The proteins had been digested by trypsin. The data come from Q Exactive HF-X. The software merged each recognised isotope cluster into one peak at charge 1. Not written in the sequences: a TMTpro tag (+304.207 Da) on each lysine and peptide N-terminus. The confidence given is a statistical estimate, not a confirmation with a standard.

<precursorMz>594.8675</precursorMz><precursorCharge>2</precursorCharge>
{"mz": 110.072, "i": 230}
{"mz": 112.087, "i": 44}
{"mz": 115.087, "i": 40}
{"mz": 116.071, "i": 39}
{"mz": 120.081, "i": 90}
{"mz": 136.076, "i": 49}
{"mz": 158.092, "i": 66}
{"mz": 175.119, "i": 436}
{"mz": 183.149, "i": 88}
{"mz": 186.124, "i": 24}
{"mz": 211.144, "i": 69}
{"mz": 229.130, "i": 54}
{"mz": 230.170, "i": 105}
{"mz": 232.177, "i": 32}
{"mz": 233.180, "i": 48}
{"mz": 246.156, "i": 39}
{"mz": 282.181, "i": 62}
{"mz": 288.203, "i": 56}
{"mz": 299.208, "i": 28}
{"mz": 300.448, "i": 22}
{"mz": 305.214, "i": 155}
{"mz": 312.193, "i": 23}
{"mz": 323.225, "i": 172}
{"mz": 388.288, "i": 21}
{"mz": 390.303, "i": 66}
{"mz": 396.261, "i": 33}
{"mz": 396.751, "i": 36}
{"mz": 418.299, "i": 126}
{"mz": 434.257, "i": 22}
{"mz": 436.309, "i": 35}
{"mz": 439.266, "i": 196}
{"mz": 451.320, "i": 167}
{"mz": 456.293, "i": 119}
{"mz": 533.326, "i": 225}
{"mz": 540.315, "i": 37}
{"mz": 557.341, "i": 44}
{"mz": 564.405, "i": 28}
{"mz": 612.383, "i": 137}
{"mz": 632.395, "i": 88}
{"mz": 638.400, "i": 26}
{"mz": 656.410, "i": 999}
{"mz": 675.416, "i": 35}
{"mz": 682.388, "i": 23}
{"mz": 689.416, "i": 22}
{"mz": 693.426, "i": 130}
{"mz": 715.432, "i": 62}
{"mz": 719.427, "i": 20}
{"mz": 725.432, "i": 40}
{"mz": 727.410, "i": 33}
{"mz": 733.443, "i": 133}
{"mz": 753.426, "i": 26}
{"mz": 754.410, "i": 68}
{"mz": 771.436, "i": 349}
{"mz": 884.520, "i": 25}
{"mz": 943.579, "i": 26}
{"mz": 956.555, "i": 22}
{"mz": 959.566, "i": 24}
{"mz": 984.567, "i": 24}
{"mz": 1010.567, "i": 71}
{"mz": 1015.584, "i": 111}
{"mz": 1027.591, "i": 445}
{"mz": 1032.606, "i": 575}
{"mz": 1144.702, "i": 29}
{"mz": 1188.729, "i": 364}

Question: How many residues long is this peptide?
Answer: Peptide length = 8 residues.

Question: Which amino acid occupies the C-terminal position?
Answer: Arginine, R.

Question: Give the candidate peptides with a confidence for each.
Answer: LN[Deamidated]VTPLAR (confidence 0.99)

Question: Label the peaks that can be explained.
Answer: 656.41 is y6, 175.12 is y1, 1188.73 is prec, 771.44 is y7, 533.33 is b2, 439.27 is y4-NH3, 305.21 is intact tag, 733.44 is b4, 418.30 is b1, 456.29 is y4, 183.15 is internal PL-CO, 632.40 is b3, 211.14 is internal PL, 754.41 is y7-NH3, 158.09 is y1-NH3, 390.30 is a1, 715.43 is b4-H2O, 282.18 is internal PLA, 229.13 is y2-NH3, 557.34 is y5, 112.09 is immonium R-NH3, 246.16 is y2, 540.32 is y5-NH3, 638.40 is y6-H2O, 943.58 is b6, 753.43 is y7-H2O, 312.19 is internal TPL